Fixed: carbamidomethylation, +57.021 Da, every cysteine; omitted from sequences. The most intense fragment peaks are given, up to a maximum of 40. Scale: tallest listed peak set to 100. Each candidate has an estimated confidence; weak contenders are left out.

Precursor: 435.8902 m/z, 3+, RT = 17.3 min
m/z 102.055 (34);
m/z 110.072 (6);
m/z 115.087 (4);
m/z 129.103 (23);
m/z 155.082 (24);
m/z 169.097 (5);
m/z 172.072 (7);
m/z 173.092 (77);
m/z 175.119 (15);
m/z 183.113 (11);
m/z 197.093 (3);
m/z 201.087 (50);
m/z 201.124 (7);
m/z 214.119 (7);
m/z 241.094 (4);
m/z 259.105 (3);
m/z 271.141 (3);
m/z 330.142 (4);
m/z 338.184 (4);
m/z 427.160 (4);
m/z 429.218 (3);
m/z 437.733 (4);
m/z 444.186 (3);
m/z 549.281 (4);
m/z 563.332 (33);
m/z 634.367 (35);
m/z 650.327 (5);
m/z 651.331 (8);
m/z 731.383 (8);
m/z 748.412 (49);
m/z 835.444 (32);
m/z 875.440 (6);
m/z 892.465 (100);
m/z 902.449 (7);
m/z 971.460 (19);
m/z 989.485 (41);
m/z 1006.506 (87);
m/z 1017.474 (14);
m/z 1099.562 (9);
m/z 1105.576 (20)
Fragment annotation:
102.055	imm E
172.072	internal-NG
173.092	a2
175.119	y1
201.087	b2
214.119	internal-VN
241.094	internal-NGS-H2O
259.105	internal-NGS
271.141	internal-VNG
330.142	internal-GSNA
338.184	y2
437.733	y8-H2O 2+
563.332	y4
634.367	y5
731.383	y6-NH3
748.412	y6
835.444	y7
875.440	y8-NH3
892.465	y8
989.485	y9-NH3
1006.506	y9
1105.576	y10
Leading candidate: AEVNGSNAKPYR, high
Chemical formula: C55H88N18O19
Explained intensity: 80%
Source protein: Large ribosomal subunit protein uL4 (rplD, A0A0B7H216)
Observed mass: 1304.649 Da
Order taken from the database: A1-E2, K9-P10

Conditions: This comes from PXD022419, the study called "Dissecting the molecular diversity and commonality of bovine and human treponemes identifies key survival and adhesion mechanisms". Sample conditions: organism: Treponema phagedenis; material: cell pellet. Digest: trypsin. Spectra were acquired on Q Exactive.